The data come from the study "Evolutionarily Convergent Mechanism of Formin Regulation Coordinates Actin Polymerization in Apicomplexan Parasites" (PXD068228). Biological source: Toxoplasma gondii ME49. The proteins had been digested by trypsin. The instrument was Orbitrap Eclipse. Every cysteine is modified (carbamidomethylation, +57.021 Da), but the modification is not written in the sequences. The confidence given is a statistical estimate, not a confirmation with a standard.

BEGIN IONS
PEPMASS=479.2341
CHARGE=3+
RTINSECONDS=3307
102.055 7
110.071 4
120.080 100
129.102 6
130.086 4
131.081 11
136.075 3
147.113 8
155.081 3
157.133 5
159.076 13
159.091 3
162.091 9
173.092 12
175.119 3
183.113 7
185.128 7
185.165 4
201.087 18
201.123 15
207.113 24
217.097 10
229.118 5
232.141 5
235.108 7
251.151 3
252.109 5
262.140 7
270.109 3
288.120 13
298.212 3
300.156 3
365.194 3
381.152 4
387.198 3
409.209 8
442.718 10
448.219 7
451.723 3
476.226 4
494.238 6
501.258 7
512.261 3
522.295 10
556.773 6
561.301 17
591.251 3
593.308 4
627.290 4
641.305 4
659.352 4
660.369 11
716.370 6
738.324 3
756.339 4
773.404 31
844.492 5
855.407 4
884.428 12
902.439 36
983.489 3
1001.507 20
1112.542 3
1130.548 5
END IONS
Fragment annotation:
ion	m/z
y1 +K	147.113
y2 +D	262.140
y3 +F	409.209
y4 +L	522.295
y5 +H	659.352
y6 +G	716.370
y7^2+ +G	387.198
y8 +E	902.439
y8^2+	451.723
y9 +V	1001.507
y9^2+	501.258
y10 +E	1130.548
b2 +FS	235.108
y1-H2O	129.102
y1-NH3	130.086
y8-H2O	884.428
y8-H2O^2+	442.718
y9-H2O	983.489
y10-H2O	1112.542
y10-H2O^2+	556.773
b2-H2O	217.097
a2	207.113
internal-SA-CO	131.081
internal-SA	159.076
internal-AE-CO	173.092
internal-AE	201.087
internal-EV-CO	201.123
internal-EV	229.118
internal-HL	251.151
internal-GGH	252.109
internal-SAE-H2O	270.109
internal-SAE	288.120
internal-AEV	300.156
internal-GGHL	365.194
internal-EGGH	381.152
imm(E)	102.055
imm(H)	110.071
imm(F)	120.080
Likeliest peptide: FSAEVEGGHLFDK 99%
Theoretical neutral mass: 1434.6779 Da; Mass error: +1.8 ppm; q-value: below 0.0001; Protein: Uncharacterized protein (TGME49_266080, S8EZ69); Residues: 696-708; Neutral mass: 1434.680 Da